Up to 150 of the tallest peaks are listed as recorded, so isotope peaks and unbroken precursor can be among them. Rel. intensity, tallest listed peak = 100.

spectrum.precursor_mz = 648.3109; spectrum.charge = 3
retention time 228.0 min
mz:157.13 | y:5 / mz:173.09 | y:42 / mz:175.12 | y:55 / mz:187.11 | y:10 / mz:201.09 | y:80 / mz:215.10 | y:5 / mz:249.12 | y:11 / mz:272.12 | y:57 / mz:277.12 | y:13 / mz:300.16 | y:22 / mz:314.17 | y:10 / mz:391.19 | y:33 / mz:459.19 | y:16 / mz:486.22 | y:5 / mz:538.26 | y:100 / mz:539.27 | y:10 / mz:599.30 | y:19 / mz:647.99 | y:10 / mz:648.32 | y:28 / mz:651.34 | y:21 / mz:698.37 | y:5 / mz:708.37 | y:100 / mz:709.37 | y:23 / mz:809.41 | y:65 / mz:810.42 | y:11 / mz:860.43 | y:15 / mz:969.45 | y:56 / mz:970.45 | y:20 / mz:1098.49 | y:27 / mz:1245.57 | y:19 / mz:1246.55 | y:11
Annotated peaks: 175.12 -> y1+ +R; 391.19 -> y3+ +TD; 538.26 -> y4+ +F; 651.34 -> y5+ +L; 708.37 -> y6+ +G; 809.41 -> y7+ +T; 969.45 -> y8+ +C[+57.0215]; 1098.49 -> y9+ +E; 1245.57 -> y10+ +F; 201.09 -> b2+ +AE; 272.12 -> b3+ +A; 599.30 -> b6+ +IDV; 698.37 -> b7+ +V; 173.09 -> a2+; 187.11 -> int(DV-CO); 215.10 -> int(DV); 249.12 -> int(FT); 277.12 -> int(FE); 300.16 -> int(AID); 314.17 -> int(EAI); 539.27 -> y4+ 13C; 709.37 -> y6+ 13C; 810.42 -> y7+ 13C; 970.45 -> y8+ 13C
Suggested sequence: AEAIDVVFEC[+57.0215]TGLFTDR
P(correct): 99%
Alternative assignments: none
Mods: carbamidomethylation on C10; Share of listed intensity explained: 90%; Bond coverage: 12 of 16; Species: Pseudomonas putida; Measured neutral mass: 1941.911 Da

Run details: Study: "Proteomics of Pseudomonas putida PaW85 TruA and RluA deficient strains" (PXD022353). Derived from Pseudomonas putida KT2440. The sample: strain: PaW85 (KT2440 isogenic); material: whole cells; genotype: wild type; medium: M9 glucose + casamino acids; time: mid-log phase. Proteolysis: trypsin. Instrument used: LTQ Orbitrap XL.